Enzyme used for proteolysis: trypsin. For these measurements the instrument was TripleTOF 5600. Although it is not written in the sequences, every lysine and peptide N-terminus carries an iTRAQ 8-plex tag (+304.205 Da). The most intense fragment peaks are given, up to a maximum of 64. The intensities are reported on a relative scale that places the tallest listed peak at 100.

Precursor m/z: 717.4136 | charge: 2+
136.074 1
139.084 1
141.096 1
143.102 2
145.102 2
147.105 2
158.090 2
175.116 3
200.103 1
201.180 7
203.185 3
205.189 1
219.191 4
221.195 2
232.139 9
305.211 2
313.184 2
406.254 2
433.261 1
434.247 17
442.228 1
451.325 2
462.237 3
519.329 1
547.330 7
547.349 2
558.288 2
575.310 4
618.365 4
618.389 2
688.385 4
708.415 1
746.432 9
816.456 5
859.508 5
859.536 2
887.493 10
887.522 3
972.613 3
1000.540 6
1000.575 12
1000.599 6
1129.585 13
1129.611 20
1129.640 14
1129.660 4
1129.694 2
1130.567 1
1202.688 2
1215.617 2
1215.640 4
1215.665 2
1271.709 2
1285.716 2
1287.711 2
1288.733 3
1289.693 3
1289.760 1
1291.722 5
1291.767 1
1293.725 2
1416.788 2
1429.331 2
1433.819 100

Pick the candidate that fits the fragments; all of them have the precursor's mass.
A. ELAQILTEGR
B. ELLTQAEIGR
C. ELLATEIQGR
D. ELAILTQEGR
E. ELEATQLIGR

Result: A, ELAQILTEGR. Series b and y, matched ions: 15 for A, 7 for B, 7 for C, 9 for D and 7 for E.

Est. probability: 0.99
Peak annotations:
158.090: y1-NH3+
175.116: y1+
232.139: y2+
305.211: cleaved tag
313.184: int(LAQ)
406.254: a1+
434.247: b1+
462.237: y4+
547.349: b2+
558.288: y5-NH3+
575.310: y5+
618.365: b3+
688.385: y6+
708.415: p-H2O++
746.432: b4+
816.456: y7+
859.508: b5+
887.493: y8+
972.613: b6+
1000.575: y9+
1202.688: b8+
1433.819: p+